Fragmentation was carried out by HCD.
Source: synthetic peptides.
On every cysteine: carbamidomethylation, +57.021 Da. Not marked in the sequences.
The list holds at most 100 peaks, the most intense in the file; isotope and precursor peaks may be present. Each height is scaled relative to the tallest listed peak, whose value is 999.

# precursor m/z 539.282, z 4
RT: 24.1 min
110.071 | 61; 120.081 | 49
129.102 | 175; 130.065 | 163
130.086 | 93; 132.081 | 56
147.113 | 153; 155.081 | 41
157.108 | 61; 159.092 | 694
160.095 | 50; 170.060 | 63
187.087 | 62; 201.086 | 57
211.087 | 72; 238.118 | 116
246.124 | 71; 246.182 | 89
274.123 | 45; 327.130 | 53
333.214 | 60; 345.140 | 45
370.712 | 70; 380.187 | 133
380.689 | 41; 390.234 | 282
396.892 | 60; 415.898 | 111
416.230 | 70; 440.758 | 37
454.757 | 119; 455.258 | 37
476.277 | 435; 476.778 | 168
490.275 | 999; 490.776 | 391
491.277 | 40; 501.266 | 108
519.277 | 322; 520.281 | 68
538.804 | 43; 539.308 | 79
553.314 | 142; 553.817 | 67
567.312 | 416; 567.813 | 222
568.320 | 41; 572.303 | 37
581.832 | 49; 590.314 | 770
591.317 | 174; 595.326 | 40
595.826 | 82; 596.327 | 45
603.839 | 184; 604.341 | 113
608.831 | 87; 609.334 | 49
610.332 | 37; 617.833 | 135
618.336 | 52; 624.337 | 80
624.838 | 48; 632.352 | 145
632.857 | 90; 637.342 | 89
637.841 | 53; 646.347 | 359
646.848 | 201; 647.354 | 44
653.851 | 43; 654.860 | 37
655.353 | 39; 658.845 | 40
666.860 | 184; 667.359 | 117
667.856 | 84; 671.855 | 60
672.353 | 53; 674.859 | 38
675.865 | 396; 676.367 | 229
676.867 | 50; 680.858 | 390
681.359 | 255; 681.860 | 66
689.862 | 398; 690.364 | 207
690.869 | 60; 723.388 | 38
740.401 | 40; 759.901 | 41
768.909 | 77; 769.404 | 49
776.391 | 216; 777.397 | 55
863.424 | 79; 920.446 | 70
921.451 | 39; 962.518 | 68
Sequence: RTPGATRPAAPGTGSWAEGSVK (very strong)
Chemical formula: C92H148N30O30
Calculated mass: 2153.0978 Da
Intensity explained: 66%
Backbone bonds with an ion: 13 of 21
Observed mass: 2153.099 Da
Order not shown by the fragments: R1-R7, P8-A9, P11-G12
Fragment matches: 490.275 (b10^2); 590.314 (y6); 159.092 (imm(W)); 567.312 (b12^2); 689.862 (b15^2); 490.776 (b10^2+i); 680.858 (b15-H2O^2); 646.347 (b14^2); 519.277 (y5); 390.234 (y4); 681.359 (b15-H2O^2+i); 567.813 (b12^2+i); 776.391 (y7); 690.364 (b15^2+i); 646.848 (b14^2+i); 129.102 (y1-H2O); 591.317 (y6+i); 147.113 (y1); 617.833 (b13^2); 380.187 (y7-NH3^2); 454.757 (b9^2); 501.266 (y5-H2O); 130.086 (y1-NH3); 246.182 (y2); 637.342 (b14-H2O^2); 608.831 (b13-H2O^2); 863.424 (y8); 920.446 (y9); 370.712 (b7^2); 962.518 (b10-NH3); 520.281 (y5+i); 681.860 (b15-H2O^2+2i); 690.869 (b15^2+2i); 333.214 (y3); 201.086 (internal AE); 777.397 (y7+i); 637.841 (b14-H2O^2+i); 618.336 (b13^2+i); 160.095 (imm(W)+i); 609.334 (b13-H2O^2+i); 345.140 (internal AEGS); 647.354 (b14^2+2i); 380.689 (y7-NH3^2+i); 568.320 (b12^2+2i); 155.081 (internal PG); 491.277 (b10^2+2i); 921.451 (y9+i); 723.388 (b7-NH3); 455.258 (b9^2+i); 572.303 (y6-H2O)